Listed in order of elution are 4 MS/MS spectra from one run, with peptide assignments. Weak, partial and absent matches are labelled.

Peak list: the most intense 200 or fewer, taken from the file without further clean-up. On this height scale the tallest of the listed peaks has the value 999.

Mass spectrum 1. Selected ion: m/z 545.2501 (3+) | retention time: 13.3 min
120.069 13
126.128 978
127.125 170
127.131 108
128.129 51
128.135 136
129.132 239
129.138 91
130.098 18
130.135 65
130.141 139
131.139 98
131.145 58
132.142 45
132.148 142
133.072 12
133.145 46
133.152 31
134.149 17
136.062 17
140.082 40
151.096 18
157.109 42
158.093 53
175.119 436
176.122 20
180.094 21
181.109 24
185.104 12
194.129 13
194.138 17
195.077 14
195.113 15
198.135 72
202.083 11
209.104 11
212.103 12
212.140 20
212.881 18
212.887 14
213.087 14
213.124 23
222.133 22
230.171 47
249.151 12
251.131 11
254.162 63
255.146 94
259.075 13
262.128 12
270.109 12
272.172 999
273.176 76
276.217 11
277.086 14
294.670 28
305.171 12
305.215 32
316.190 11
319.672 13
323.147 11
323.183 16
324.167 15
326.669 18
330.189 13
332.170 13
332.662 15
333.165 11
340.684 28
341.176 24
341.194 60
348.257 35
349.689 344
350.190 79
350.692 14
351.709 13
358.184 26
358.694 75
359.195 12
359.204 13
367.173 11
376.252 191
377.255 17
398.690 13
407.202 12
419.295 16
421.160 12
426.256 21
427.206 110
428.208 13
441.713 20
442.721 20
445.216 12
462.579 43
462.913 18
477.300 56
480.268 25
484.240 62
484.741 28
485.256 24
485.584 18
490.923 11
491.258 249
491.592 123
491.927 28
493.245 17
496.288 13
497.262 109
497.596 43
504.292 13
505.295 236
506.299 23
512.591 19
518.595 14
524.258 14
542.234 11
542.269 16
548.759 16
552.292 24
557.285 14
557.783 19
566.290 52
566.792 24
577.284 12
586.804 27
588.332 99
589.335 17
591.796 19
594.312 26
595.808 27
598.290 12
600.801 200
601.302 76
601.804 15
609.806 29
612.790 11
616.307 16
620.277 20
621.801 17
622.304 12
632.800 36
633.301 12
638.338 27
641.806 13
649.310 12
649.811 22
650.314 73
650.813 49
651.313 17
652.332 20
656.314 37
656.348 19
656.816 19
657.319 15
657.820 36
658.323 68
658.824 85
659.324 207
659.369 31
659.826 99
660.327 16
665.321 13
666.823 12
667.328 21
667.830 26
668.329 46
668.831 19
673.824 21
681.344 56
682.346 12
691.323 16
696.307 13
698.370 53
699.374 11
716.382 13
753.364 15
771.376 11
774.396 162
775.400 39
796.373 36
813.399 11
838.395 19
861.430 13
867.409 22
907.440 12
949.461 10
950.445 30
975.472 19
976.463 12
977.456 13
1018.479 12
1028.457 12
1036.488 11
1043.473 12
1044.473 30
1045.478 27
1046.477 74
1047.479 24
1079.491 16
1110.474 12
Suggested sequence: [+304.2071]-AEM[+15.9949]ADSNRS[+79.9663]PR
Posterior probability: 0.98
Mass error: +2.0 ppm
Intensity explained: 59%
Assignments:
272.172 y2
126.128 reporter
175.119 y1
349.689 y6-H3PO4++
129.132 reporter
505.295 b2
376.252 b1
127.125 reporter
774.396 b5-CH4SO
132.148 reporter
130.141 reporter
128.135 reporter
127.131 reporter
588.332 b3-CH4SO
131.139 reporter
255.146 y2-NH3
129.138 reporter
350.190 y6-H3PO4++ isotope
273.176 y2 isotope
130.135 reporter
254.162 y2-H2O
341.194 y3-H3PO4
131.145 reporter
477.300 a2
158.093 y1-NH3
698.370 y6-H3PO4
128.129 reporter
133.145 reporter
132.142 reporter
157.109 y1-H2O
775.400 b5-CH4SO isotope
632.800 b9-H3PO4++
348.257 a1
305.215 cleaved tag
133.152 reporter
659.369 b4-CH4SO
358.184 SNR internal
506.299 b2 isotope
442.721 y8-H3PO4++
176.122 y1 isotope
652.332 b3
512.591 precursor-H3PO4+++
975.472 b7-CH4SO
838.395 b5
377.255 b1 isotope
134.149 reporter
589.335 b3-CH4SO isotope
350.692 y6-H3PO4++ 2nd isotope
277.086 EM[+15.9949] internal
259.075 EM[+15.9949]-H2O internal
861.430 b6-CH4SO
421.160 y3-H2O
598.290 b8++
249.151 y4-H3PO4++
407.202 y7-H3PO4++
633.301 b9-H3PO4++ isotope
202.083 SN internal
813.399 y7-H3PO4
699.374 y6-H3PO4 isotope

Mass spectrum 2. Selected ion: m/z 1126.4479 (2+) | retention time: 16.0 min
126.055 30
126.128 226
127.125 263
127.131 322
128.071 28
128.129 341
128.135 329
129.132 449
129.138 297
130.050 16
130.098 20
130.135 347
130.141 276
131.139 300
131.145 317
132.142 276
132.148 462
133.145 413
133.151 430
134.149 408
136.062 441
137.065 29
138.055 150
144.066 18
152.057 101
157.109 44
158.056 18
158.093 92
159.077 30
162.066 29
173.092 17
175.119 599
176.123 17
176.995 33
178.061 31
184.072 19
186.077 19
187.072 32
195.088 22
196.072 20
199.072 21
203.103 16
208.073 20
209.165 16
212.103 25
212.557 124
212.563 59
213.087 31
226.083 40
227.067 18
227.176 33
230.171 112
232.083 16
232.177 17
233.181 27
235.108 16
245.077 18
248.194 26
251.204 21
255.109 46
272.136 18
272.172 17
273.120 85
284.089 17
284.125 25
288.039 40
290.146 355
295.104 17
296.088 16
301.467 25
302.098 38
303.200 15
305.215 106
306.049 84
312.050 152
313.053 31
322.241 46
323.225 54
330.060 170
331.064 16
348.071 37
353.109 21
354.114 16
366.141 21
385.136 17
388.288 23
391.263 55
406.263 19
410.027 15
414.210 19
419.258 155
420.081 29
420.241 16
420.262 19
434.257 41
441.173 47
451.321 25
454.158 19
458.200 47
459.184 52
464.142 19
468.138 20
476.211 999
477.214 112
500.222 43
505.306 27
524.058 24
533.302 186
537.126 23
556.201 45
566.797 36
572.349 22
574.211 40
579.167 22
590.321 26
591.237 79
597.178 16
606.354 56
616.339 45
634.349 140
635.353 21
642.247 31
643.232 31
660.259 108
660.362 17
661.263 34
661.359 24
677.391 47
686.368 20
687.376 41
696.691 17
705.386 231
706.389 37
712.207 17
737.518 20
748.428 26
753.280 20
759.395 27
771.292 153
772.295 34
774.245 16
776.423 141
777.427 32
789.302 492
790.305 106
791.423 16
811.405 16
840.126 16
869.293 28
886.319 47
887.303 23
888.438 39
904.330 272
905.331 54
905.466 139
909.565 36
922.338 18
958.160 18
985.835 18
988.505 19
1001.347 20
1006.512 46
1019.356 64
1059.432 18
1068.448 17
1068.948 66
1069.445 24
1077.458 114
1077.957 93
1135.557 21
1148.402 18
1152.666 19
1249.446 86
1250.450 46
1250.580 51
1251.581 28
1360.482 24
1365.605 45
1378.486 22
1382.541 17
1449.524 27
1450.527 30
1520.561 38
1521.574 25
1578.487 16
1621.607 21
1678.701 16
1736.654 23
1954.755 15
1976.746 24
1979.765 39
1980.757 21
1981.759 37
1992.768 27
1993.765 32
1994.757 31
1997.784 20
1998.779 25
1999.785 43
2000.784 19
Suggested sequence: [+304.2071]-NNTAADTEEDES[+79.9663]DGEDR
Posterior probability: 0.40
Not ruled out: [+304.2071]-NNTAADTEDEES[+79.9663]DGEDR, probability 0.35; something else, probability 0.25
Assignments (best match):
476.211 y4
175.119 y1
789.302 y7-H3PO4
132.148 reporter
129.132 reporter
133.151 reporter
133.145 reporter
134.149 reporter
290.146 y2
130.135 reporter
128.129 reporter
128.135 reporter
127.131 reporter
131.145 reporter
131.139 reporter
129.138 reporter
132.142 reporter
130.141 reporter
904.330 y8-H3PO4
127.125 reporter
705.386 b4
126.128 reporter
533.302 b2
419.258 b1
776.423 b5
634.349 b3
1077.458 precursor-H3PO4++
477.214 y4 isotope
660.259 y6-H3PO4
790.305 y7-H3PO4 isotope
305.215 cleaved tag
1077.957 precursor-H3PO4++ isotope
158.093 y1-NH3
273.120 y2-NH3
591.237 y5
606.354 a3
391.263 a1
905.331 y8-H3PO4 isotope
459.184 y4-NH3
1250.580 b9
458.200 y4-H2O
677.391 a4
1365.605 b10
616.339 b3-H2O
157.109 y1-H2O
687.376 b4-H2O
574.211 y5-NH3
302.098 DGE internal
1520.561 y14-H3PO4
706.389 b4 isotope
661.263 y6-H3PO4 isotope
187.072 AD internal
777.427 b5 isotope
159.077 AD-CO internal
1450.527 y13-H3PO4 isotope
1251.581 b9 isotope
505.306 a2
759.395 b5-NH3
1449.524 y13-H3PO4
748.428 a5
1521.574 y14-H3PO4 isotope
1378.486 y12-H3PO4
1621.607 y15-H3PO4
635.353 b3 isotope
420.262 b1 isotope
245.077 ED internal
227.067 ED-H2O internal
272.136 y2-H2O
173.092 TA internal
176.123 y1 isotope
284.089 DGE-H2O internal
1678.701 b13-H3PO4

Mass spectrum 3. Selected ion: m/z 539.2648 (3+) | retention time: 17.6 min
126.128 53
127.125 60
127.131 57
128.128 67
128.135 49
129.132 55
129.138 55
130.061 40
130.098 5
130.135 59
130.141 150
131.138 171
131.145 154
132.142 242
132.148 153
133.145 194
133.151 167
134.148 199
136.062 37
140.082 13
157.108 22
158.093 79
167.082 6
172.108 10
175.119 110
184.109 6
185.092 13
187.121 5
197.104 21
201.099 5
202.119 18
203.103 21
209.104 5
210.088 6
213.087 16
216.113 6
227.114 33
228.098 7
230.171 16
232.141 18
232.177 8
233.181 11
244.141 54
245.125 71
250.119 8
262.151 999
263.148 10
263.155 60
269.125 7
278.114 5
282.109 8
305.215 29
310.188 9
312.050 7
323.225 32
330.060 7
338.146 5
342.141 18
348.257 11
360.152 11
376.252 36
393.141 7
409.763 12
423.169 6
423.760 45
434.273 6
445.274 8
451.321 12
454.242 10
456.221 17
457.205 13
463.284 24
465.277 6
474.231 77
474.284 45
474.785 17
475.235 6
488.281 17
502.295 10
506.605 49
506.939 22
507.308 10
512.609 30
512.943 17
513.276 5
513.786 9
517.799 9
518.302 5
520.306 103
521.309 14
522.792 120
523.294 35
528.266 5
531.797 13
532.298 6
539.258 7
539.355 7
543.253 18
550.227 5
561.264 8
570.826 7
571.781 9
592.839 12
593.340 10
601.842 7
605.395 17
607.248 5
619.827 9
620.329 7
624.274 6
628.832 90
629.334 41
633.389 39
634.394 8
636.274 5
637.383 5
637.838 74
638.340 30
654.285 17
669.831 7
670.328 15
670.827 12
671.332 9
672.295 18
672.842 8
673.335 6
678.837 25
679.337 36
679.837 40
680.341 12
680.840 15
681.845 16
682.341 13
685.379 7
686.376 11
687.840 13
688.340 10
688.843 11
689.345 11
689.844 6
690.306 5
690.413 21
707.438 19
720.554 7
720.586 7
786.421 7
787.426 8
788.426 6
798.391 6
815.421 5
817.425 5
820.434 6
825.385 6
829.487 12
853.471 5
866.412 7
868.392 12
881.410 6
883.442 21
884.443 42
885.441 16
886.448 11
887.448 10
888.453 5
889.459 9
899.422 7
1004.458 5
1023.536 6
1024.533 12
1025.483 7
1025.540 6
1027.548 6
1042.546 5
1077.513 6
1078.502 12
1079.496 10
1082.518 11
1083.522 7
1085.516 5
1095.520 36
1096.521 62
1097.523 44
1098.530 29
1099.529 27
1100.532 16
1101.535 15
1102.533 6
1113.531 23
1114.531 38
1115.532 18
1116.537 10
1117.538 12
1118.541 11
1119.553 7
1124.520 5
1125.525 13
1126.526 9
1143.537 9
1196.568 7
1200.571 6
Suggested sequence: [+304.2071]-ASGLGRES[+79.9663]PDSR
Posterior probability: 0.99
Mass error: +2.4 ppm
Intensity explained: 70%
Assignments:
262.151 y2
132.142 reporter
134.148 reporter
133.145 reporter
131.138 reporter
133.151 reporter
131.145 reporter
132.148 reporter
130.141 reporter
522.792 b8-H3PO4++
175.119 y1
520.306 b3
628.832 b10-H3PO4++
158.093 y1-NH3
474.231 y4
245.125 y2-NH3
128.128 reporter
127.125 reporter
263.155 y2 isotope
130.135 reporter
127.131 reporter
129.138 reporter
129.132 reporter
244.141 y2-H2O
126.128 reporter
506.605 precursor-H3PO4+++
128.135 reporter
423.760 b6++
629.334 b10-H3PO4++ isotope
633.389 b4
376.252 b1
523.294 b8-H3PO4++ isotope
305.215 cleaved tag
463.284 b2
506.939 precursor-H3PO4+++ isotope
157.108 y1-H2O
690.413 b5
543.253 y5-H3PO4
672.295 y6-H3PO4
605.395 a4
488.281 b7++
456.221 y4-H2O
213.087 PD internal
521.309 b3 isotope
185.092 PD-CO internal
1125.525 b8-NH3
457.205 y4-NH3
829.487 b6-NH3
360.152 y3-NH3
348.257 a1
502.295 b3-H2O
1126.526 b8-NH3 isotope
571.781 b8++
634.394 b4 isotope
445.274 b2-H2O
475.235 y4 isotope
528.266 y10-H3PO4++

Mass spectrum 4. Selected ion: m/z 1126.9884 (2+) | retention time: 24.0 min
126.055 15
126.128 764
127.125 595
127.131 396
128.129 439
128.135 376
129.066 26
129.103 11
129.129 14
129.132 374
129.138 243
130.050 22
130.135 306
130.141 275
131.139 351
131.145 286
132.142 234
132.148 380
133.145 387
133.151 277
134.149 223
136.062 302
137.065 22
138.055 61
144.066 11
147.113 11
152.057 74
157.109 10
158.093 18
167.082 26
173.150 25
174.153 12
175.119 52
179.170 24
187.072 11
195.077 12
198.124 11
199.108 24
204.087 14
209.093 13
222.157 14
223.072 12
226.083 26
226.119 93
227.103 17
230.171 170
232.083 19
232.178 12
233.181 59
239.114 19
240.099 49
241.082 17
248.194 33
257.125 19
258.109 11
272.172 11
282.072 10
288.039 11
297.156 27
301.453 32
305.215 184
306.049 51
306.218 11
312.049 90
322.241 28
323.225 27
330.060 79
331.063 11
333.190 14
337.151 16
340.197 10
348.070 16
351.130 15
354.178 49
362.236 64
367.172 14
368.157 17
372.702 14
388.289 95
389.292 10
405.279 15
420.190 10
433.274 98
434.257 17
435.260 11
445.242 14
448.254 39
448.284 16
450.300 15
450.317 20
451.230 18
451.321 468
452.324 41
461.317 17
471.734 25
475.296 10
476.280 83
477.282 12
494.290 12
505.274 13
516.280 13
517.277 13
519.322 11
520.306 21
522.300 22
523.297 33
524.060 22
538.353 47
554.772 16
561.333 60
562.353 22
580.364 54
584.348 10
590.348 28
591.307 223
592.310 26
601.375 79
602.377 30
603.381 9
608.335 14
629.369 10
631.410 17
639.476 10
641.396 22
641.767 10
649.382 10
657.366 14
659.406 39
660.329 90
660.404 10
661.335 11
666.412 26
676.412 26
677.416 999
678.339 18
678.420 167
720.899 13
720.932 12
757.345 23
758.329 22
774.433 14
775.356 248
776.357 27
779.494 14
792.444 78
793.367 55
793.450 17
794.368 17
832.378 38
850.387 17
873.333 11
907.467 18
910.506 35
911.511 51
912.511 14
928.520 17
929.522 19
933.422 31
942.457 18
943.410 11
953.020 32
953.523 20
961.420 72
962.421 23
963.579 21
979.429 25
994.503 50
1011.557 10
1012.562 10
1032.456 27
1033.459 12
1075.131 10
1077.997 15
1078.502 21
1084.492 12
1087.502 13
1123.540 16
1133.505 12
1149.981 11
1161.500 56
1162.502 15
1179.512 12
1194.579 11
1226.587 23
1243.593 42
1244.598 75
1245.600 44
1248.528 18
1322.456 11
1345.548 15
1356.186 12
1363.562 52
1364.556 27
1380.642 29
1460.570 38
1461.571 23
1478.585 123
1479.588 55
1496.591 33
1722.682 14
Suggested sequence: [+304.2071]-GNDS[+79.9663]DGEAESDDPEK[+304.2071]
Posterior probability: 0.98
Mass error: +0.3 ppm
Intensity explained: 72%
Assignments:
677.416 y3
126.128 reporter
127.125 reporter
451.321 y1
128.129 reporter
127.131 reporter
133.145 reporter
132.148 reporter
128.135 reporter
129.132 reporter
131.139 reporter
130.135 reporter
131.145 reporter
133.151 reporter
130.141 reporter
775.356 b5-H3PO4
129.138 reporter
132.142 reporter
134.149 reporter
591.307 b3
305.215 cleaved tag
678.420 y3 isotope
1478.585 b12-H3PO4
660.329 b4-H3PO4
476.280 b2
792.444 y4
961.420 b7-H3PO4
362.236 b1
1161.500 b9-H3PO4
1479.588 b12-H3PO4 isotope
580.364 y2
1363.562 b11-H3PO4
994.503 y6
240.099 GEA-H2O internal
452.324 y1 isotope
659.406 y3-H2O
832.378 b6-H3PO4
1380.642 y10
1032.456 b8-H3PO4
776.357 b5-H3PO4 isotope
1364.556 b11-H3PO4 isotope
592.310 b3 isotope
199.108 PE-CO internal
962.421 b7-H3PO4 isotope
562.353 y2-H2O
1078.502 precursor-H3PO4++ isotope
907.467 y5
1248.528 b10-H3PO4
227.103 PE internal
793.450 y4 isotope
448.284 a2
1123.540 y7
1077.997 precursor-H3PO4++
1162.502 b9-H3PO4 isotope
774.433 y4-H2O
129.129 reporter
209.093 PE-H2O internal
1033.459 b8-H3PO4 isotope
477.282 b2 isotope
873.333 b5
1194.579 y8
661.335 b4-H3PO4 isotope
187.072 GE internal
306.218 cleaved tag isotope
258.109 GEA internal
660.404 y3-H2O isotope

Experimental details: The specimen is from Mus musculus. Sample details: run type: fraction series; material: leukemia cells from xenograft; health: CRLF2-rearranged Ph-like B-cell acute lymphoblastic leukemia; treatment: ruxolitinib in vivo; extract: TiO2 phosphopeptide enrichment; mixed channels: ruxolitinib 0, 3, 7, 28, 56 days in two xenograft models; fraction: 3. Proteolytic enzyme: trypsin. These are HCD spectra acquired on Q Exactive HF.